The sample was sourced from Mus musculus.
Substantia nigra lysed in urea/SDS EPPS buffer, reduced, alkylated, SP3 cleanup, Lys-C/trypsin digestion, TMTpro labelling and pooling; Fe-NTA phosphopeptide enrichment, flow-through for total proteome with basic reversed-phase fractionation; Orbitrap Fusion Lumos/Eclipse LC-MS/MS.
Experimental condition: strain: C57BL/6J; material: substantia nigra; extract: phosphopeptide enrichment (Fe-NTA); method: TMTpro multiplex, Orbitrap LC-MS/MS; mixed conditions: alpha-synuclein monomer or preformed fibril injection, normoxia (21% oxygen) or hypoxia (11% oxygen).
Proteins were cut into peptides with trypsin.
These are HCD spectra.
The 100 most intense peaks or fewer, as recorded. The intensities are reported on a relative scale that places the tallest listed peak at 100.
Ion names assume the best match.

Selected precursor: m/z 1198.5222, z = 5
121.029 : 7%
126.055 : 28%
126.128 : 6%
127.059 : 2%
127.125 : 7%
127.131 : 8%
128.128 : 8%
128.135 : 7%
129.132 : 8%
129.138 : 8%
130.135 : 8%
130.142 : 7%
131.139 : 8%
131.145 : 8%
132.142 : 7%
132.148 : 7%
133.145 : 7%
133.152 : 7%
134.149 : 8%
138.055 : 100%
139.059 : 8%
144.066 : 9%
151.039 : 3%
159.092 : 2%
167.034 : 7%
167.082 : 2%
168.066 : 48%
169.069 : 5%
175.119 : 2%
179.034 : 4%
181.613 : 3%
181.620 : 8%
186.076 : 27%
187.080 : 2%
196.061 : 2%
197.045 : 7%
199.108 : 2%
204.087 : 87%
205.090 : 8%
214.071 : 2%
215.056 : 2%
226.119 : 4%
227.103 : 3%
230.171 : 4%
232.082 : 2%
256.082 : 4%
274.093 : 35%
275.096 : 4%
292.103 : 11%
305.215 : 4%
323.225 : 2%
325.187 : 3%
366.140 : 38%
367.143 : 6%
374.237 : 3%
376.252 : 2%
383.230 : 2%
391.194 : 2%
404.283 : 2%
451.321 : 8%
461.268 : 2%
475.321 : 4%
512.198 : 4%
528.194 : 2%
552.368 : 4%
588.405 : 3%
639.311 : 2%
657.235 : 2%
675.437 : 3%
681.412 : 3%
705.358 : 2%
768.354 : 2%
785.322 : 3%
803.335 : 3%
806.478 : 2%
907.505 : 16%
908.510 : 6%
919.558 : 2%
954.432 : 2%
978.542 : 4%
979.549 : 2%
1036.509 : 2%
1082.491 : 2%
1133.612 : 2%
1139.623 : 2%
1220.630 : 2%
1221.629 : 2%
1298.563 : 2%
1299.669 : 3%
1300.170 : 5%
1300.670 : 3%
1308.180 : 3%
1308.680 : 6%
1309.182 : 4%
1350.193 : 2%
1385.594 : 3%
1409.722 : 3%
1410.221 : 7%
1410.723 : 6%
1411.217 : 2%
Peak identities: {"126.128": "reporter", "127.125": "reporter", "127.131": "reporter", "128.128": "reporter", "128.135": "reporter", "129.132": "reporter", "129.138": "reporter", "130.135": "reporter", "130.142": "reporter", "131.139": "reporter", "131.145": "reporter", "132.142": "reporter", "132.148": "reporter", "133.145": "reporter", "133.152": "reporter", "134.149": "reporter", "138.055": "HexNAc fragment", "139.059": "HexNAc fragment M+1", "144.066": "HexNAc fragment", "168.066": "HexNAc-2H2O", "169.069": "HexNAc-2H2O M+1", "186.076": "HexNAc-H2O", "187.080": "HexNAc-H2O M+1", "199.108": "internal-PE-CO", "204.087": "HexNAc", "205.090": "HexNAc M+1", "227.103": "internal-PE", "274.093": "NeuAc-H2O", "275.096": "NeuAc-H2O M+1", "292.103": "NeuAc", "305.215": "intact tag", "366.140": "HexHexNAc", "367.143": "HexHexNAc M+1", "376.252": "b1", "451.321": "y1", "475.321": "b2", "512.198": "HexHexNAcFuc", "528.194": "Hex2HexNAc", "552.368": "y2", "588.405": "b3", "657.235": "HexHexNAcNeuAc", "675.437": "b4", "681.412": "y3", "705.358": "Y1^4", "806.478": "b5", "907.505": "y5", "908.510": "y5 M+1", "919.558": "b6", "978.542": "y6", "979.549": "y6 M+1", "1221.629": "y8", "1308.180": "Y0^2", "1308.680": "Y0^2 M+1", "1309.182": "Y0^2 M+2", "1409.722": "Y1^2", "1410.221": "Y1^2 M+1", "1410.723": "Y1^2 M+2", "1411.217": "Y1^2 M+3"}
First choice: [+304.2071]-AVISMLN[+3372.1902]ETMNEAPEETK[+304.2071] selected as M+1
Probability: 90%
PTMs: a TMTpro tag on the N-terminus, an N-glycan of composition HexNAc6Hex7Fuc1NeuAc3 on N7 and a TMTpro tag on K18
Elemental formula: C228[13C]14H398N32[15N]4O131S2
Calculated mass: 5986.5381 Da
Matched intensity: 81%
Cleavages seen: 12 of 17
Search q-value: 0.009
Organism: Mus musculus